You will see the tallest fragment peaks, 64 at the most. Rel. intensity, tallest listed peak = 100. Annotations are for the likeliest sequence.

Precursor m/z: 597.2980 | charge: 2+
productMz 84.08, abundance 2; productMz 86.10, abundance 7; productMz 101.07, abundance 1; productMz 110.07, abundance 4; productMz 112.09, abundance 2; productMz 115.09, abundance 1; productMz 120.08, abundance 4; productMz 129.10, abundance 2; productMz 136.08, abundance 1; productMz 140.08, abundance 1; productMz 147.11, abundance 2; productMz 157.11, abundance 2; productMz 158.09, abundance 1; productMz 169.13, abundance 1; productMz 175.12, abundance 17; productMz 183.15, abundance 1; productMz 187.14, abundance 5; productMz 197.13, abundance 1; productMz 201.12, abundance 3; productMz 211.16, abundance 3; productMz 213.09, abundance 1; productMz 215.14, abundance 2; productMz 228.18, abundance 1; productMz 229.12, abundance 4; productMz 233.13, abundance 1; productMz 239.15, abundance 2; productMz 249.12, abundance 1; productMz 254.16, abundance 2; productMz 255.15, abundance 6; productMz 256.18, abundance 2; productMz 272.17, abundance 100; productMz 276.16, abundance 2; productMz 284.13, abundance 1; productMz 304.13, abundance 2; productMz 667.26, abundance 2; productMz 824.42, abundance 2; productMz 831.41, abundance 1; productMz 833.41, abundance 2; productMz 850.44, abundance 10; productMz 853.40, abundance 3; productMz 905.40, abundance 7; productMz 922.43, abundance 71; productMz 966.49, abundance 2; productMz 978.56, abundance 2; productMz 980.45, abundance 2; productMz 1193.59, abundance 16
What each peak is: {"112.09": "imm. R-NH3", "120.08": "imm. F", "157.11": "y1-H2O", "158.09": "y1-NH3", "169.13": "internal-VP-CO", "175.12": "y1", "197.13": "internal-VP", "213.09": "internal-DP", "228.18": "a2", "239.15": "b2-NH3", "254.16": "y2-H2O", "255.15": "y2-NH3", "256.18": "b2", "272.17": "y2", "667.26": "internal-PC(cam)FFD", "905.40": "b7-NH3", "922.43": "b7", "1193.59": "prec"}
Likeliest peptide: RVPC(cam)FFDPR - 90%
Theoretical neutral mass: 1192.5811 Da
Explained intensity: 77%
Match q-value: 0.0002
Species: Streptomyces rimosus
Observed mass: 1192.581 Da

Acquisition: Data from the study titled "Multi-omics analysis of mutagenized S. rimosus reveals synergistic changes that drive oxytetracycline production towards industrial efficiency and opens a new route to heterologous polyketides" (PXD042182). Sample species: Streptomyces rimosus subsp. rimosus. Digested with trypsin. Measured on Q Exactive HF. Charge deconvolution was applied to those fragments whose charge was readable.